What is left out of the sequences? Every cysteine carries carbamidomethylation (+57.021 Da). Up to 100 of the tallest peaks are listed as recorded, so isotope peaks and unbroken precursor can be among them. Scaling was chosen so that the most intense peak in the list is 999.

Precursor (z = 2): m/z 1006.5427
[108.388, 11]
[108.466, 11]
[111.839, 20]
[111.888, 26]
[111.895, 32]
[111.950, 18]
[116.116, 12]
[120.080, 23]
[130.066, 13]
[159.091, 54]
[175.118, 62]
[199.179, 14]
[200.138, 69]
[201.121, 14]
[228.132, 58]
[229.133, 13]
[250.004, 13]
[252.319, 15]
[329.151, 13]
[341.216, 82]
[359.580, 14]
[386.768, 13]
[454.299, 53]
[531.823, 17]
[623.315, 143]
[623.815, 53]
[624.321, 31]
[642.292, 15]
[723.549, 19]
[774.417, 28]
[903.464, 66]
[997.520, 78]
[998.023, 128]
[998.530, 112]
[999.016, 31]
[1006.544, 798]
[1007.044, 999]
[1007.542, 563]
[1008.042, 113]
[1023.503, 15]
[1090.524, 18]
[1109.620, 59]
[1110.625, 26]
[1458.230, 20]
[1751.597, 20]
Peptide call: NLLLVVDRADEAAWLSAR
Estimated probability: 90%
Runners-up: n/a
Explained intensity: 88%
Bonds covered: 7 of 17
Protein match: Large ribosomal subunit protein uL4 (rplD, Q9L0D9)
Residues: 153-170
Organism: Streptomyces coelicolor
Neutral mass: 2011.071 Da
Order taken from the database: N1-L2, V5-D7, R8-D10, A12-A17
Assignments: {"175.118": "y1", "774.417": "y7", "903.464": "y8", "623.315": "y11^2+", "228.132": "b2", "341.216": "b3", "454.299": "b4", "1109.620": "b10", "200.138": "a2", "998.023": "precursor-NH3^2+", "1006.544": "precursor^2+", "201.121": "int. LS", "159.091": "Imm-W", "229.133": "b2 iso1", "623.815": "y11^2+ iso1", "624.321": "y11^2+ iso2", "998.530": "precursor-NH3^2+ iso1", "1007.044": "precursor^2+ iso1", "1007.542": "precursor^2+ iso2", "1008.042": "precursor^2+ iso3", "1110.625": "b10 iso1"}

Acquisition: The sample is from Streptomyces coelicolor A3(2). Recorded for this sample: strain: A3(2); material: 70S ribosome fraction; genotype: wild type; treatment: untreated. Proteins were subjected to digestion with trypsin. Fragmentation: HCD; instrument: Q Exactive.